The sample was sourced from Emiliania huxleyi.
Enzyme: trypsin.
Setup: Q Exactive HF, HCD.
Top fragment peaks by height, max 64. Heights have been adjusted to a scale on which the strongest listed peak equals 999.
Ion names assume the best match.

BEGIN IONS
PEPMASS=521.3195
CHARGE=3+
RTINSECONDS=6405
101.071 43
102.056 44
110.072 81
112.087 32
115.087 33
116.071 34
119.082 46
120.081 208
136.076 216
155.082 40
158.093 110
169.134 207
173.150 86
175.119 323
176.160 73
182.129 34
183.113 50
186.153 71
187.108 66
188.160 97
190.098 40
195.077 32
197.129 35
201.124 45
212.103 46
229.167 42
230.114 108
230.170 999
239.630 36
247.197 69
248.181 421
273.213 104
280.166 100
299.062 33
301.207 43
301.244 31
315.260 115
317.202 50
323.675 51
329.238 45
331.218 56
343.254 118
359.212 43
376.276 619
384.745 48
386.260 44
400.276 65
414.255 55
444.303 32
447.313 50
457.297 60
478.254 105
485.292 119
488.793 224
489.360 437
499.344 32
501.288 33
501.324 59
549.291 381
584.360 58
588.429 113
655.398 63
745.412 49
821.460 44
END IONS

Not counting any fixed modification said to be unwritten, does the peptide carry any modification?
Yes, it is modified: a TMT 6/10/11-plex tag on the N-terminus, oxidation on M2 and a TMT 6/10/11-plex tag on K10.

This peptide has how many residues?
Its length is 10 residues.

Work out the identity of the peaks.
mz,ion
376.276,y1
489.360,y2
588.429,y3
331.218,b1
478.254,b2
549.291,b3
745.412,b5
414.255,b2-CH4SO
485.292,b3-CH4SO
101.071,immonium Q
230.170,intact tag

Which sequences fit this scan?
[+229.1629]-TM[+15.9949]APVTQVLK[+229.1629]
Confidence in the match: 99%
Next best: -

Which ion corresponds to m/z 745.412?
m/z: 745.412 | Ion: b5 | Description: the first 5 residues (TMAPV), charge 1+

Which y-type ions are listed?
y1, y2 and y3.